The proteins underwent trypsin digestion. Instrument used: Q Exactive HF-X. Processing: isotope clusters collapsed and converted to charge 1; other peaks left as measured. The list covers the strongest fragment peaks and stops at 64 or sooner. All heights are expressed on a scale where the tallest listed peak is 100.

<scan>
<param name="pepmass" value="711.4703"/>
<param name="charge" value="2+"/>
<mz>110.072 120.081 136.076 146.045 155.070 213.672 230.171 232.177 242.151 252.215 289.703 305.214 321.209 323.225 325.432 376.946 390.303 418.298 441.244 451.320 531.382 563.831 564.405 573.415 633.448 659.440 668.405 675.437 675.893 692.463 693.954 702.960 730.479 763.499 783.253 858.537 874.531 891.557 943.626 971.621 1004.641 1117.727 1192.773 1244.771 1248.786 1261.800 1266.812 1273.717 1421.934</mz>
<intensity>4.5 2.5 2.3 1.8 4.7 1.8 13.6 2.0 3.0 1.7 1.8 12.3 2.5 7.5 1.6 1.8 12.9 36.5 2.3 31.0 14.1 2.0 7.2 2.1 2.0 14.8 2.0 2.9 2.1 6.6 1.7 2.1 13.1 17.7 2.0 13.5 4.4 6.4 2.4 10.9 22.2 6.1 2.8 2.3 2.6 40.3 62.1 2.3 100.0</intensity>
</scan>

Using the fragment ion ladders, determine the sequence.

The precursor ion at m/z 711.4703 carries charge 2+, so its neutral mass is 1420.926 Da.

y fragments, read from the C-terminus, starting with one water and one proton (19.018):
y1 451.320: +432.302 = K(+304.21)
y2 564.405: +113.085 = L/I
y3 692.463: +128.058 = Q
y4 763.499: +71.036 = A
y5 891.557: +128.058 = Q
y6 1004.641: +113.084 = L/I
How far from the last y ion to MH+? 417.29 = L/I with the terminal +304.21

With a proton (1.007) as the starting point, the b ladder from the N-terminus reads:
b1 418.298: +417.291 = L/I with the terminal +304.21
b2 531.382: +113.084 = L/I
b3 659.440: +128.058 = Q
b4 730.479: +71.039 = A
b5 858.537: +128.058 = Q
b6 971.621: +113.084 = L/I
MH+ - H2O - last b ion: 432.30 = K(+304.21)

The matching sequence is [TMTpro]-ILQAQIK[TMTpro], which has a calculated mass of 1420.926 Da. Note that the steps do not separate L from I.

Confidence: firm
Matched peaks:
242.151  int LQ
305.214  intact tag
390.303  a1
418.298  b1
441.244  int LQAQ
451.320  y1
531.382  b2
564.405  y2
659.440  b3
675.437  y3-NH3
692.463  y3
702.960  parent-NH3++
730.479  b4
763.499  y4
858.537  b5
874.531  y5-NH3
891.557  y5
943.626  a6
971.621  b6
1004.641  y6
1421.934  parent